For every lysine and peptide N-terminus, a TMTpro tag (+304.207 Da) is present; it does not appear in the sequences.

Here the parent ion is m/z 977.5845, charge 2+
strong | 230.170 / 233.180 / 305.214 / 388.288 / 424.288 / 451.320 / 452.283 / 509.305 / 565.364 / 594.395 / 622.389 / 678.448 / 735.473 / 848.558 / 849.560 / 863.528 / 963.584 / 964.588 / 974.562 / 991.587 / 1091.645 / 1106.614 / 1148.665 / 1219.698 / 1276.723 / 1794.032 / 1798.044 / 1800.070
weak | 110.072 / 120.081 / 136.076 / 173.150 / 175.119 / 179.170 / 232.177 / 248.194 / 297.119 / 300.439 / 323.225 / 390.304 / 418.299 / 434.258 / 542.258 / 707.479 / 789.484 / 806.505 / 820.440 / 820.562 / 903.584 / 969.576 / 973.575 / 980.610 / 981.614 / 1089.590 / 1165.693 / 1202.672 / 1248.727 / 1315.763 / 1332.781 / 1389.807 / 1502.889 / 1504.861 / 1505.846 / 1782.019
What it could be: {"FGILLDQGQLNK": "confident, 99%"}
Calculated monoisotopic mass: 1953.1544 Da
Matched intensity: 74%
Backbone bonds with an ion: 11 of 11
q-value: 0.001
Cleavage: one end was not made by the enzyme
Order not fixed by the main ion series: none
Fragment annotation: 120.08 = Imm-F | 305.21 = cleaved tag | 424.29 = a1 | 451.32 = y1 | 452.28 = b1 | 509.31 = b2 | 565.36 = y2 | 594.40 = a3 | 622.39 = b3 | 678.45 = y3 | 707.48 = a4 | 735.47 = b4 | 789.48 = y4-NH3 | 806.51 = y4 | 820.56 = a5 | 848.56 = b5 | 863.53 = y5 | 963.58 = b6 | 964.59 = b6 iso1 | 974.56 = y6-NH3 | 991.59 = y6 | 1089.59 = y7-NH3 | 1091.65 = b7 | 1106.61 = y7 | 1148.67 = b8 | 1202.67 = y8-NH3 | 1219.70 = y8 | 1248.73 = a9 | 1276.72 = b9 | 1315.76 = y9-NH3 | 1332.78 = y9 | 1389.81 = b10 | 1502.89 = y11

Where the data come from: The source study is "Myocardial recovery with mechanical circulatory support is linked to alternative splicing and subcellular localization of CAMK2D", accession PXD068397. Derived from Homo sapiens. The digest was prepared with trypsin. Instrument: Q Exactive HF-X. Where isotope peaks gave a fragment's charge, it was converted to its singly charged m/z.